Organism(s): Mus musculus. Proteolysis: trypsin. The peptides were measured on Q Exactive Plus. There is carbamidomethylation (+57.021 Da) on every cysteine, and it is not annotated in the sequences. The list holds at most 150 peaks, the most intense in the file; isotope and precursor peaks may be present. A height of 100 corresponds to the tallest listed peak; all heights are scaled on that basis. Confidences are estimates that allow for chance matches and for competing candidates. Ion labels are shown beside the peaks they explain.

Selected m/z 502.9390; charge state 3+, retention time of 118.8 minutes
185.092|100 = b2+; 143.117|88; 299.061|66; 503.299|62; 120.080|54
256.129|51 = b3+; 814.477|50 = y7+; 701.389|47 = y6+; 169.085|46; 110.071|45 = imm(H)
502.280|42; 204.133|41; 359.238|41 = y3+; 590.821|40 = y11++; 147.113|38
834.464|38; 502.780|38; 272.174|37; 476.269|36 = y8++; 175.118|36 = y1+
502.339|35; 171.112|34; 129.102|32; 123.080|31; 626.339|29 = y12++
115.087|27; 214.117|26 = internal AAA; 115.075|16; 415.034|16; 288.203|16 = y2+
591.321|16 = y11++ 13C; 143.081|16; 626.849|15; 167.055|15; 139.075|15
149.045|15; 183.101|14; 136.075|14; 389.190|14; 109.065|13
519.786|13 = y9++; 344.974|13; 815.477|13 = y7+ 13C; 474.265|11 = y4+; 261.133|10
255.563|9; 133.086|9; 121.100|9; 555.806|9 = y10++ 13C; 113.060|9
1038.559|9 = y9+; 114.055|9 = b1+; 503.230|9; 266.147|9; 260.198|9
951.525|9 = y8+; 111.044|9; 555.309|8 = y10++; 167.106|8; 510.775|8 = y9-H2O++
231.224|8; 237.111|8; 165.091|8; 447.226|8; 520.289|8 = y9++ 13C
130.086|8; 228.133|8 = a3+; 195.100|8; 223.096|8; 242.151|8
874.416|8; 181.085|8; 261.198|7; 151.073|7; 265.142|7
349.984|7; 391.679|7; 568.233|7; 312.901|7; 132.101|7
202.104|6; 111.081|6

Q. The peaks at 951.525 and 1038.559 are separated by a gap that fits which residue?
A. The observed gap, 87.034, agrees with the residue mass of serine (S), 87.032.

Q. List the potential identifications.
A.
1. (ac)-AAAAAASHLNLDALR (0.99)

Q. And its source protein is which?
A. E3 ubiquitin-protein ligase TRIM32 (Trim32, Q8CH72), residues 2 to 16.

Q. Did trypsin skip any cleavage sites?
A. No.

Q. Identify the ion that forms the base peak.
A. The peak at m/z 185.092 belongs to b2+, i.e. the first 2 residues (AA), charge 1+.

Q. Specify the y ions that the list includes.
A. y1, y2, y3, y4, y6, y7, y8, y9, y10, y11 and y12.